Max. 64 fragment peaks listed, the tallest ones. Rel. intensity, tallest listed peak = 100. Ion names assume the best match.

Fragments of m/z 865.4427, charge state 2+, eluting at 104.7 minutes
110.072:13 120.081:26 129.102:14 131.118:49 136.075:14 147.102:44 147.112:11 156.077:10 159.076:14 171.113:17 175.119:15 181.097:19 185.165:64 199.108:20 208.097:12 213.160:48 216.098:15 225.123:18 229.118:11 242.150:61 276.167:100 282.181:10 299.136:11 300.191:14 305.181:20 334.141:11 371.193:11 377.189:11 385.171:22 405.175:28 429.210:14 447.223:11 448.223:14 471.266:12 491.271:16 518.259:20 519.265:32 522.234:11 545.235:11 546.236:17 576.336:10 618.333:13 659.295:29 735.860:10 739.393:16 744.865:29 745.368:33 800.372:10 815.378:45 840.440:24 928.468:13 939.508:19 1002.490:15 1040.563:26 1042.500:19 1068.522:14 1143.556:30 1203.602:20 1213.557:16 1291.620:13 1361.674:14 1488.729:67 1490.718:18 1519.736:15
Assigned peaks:
- 175.119: y1
- 276.167: y2
- 522.234: y4
- 659.295: y5
- 815.378: y7
- 928.468: y8
- 1042.500: y9
- 1143.556: y10
- 1488.729: y13
- 744.865: y13(2+)
- 242.150: b2
- 735.860: y13-H2O(2+)
- 225.123: b2-NH3
- 447.223: internal PTFT
- 110.072: imm(H)
- 120.081: imm(F)
- 745.368: y13(2+) isotope
Candidate sequences:
  LQPTFTNLGVHMDTR: high, 99%
Molecular formula: C75H120N22O23S | Calculated monoisotopic mass: 1728.8617 Da | Intensity explained: 38% | Bonds covered: 9 of 14 | Source protein: Central pair complex 1 (CPC1, Q6J4H1) | Neutral mass: 1728.871 Da

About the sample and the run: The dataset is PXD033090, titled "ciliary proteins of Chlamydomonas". The sample was sourced from Chlamydomonas reinhardtii. The peptides come from proteins digested with trypsin. Instrument used: Q Exactive HF. Fragmentation used: HCD.